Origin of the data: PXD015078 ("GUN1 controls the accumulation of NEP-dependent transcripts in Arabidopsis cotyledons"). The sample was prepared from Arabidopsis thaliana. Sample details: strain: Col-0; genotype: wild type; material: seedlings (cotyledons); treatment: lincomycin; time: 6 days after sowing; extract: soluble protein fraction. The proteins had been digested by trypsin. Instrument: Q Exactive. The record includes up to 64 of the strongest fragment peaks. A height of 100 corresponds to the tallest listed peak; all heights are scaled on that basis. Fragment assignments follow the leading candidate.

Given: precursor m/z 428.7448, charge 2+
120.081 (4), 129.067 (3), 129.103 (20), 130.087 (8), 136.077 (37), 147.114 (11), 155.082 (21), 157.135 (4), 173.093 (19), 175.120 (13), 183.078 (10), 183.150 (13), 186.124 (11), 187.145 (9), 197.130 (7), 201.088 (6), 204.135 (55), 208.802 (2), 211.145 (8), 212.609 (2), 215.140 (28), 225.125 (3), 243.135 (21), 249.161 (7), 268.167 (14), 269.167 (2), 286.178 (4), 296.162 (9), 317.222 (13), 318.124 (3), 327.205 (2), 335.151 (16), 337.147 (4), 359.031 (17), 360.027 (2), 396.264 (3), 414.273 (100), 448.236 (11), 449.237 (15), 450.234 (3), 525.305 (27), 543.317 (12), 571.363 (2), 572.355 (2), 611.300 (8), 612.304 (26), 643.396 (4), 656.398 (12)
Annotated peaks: 129.103 [y(1)-18], 130.087 [y(1)-17], 147.114 [y(1)], 173.093 [a(2)], 183.078 [b(2)-18], 183.150 [int(PL-28)], 186.124 [y(2)-18], 201.088 [b(2)], 204.135 [y(2)], 211.145 [int(PL)], 215.140 [int(LE-28)], 225.125 [int(LE-18)], 243.135 [int(LE)], 268.167 [int(PLG)], 286.178 [a(3)], 296.162 [b(3)-18], 317.222 [y(3)], 396.264 [y(4)-18], 414.273 [y(4)], 525.305 [y(5)-18], 543.317 [y(5)], 656.398 [y(6)]
Shortlist:
  EALEPLGK - 99%
Molecular formula: C38H65N9O13
Precursor mass error: +5.7 ppm
Share of listed intensity explained: 64%
Bond coverage: 6 of 7
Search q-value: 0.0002
Order not fixed by the main ion series: E1-A2